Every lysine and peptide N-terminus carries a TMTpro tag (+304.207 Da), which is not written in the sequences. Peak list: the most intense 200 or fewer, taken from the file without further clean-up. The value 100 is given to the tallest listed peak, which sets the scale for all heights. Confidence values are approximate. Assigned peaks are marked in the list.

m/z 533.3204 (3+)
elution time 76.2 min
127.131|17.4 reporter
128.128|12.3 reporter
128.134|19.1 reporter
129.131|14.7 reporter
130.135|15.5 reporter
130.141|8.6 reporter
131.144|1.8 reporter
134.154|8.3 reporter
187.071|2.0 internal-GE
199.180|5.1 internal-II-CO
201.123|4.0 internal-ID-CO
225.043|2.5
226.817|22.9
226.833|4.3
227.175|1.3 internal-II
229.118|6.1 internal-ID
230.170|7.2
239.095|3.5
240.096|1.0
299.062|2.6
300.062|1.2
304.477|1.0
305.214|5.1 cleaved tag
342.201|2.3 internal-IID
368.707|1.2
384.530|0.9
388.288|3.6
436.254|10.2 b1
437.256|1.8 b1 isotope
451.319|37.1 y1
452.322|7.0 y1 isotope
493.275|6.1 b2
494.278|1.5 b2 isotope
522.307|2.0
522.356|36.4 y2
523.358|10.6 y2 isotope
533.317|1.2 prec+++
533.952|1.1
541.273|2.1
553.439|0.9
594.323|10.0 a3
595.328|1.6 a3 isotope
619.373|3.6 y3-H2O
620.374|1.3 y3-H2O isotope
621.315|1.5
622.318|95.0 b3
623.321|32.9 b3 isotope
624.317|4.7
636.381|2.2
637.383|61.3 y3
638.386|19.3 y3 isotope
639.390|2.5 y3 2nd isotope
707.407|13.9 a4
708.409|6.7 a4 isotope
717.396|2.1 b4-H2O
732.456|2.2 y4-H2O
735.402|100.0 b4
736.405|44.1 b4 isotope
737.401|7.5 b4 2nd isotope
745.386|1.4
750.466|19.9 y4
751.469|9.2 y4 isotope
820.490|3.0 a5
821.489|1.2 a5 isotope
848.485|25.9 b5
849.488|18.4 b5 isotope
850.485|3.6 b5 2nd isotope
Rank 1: MGEIIIDAK
Estimated confidence: almost certain
Modified residues: only the fixed ones
Molecular formula: C59[13C]14H126N12[15N]4O20S
Calculated monoisotopic mass: 1596.9406 Da
Matched intensity: 91%
Bonds covered: 8 of 8
Observed mass: 1596.939 Da

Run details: The sample was digested using trypsin. Instrument | Orbitrap Fusion Lumos.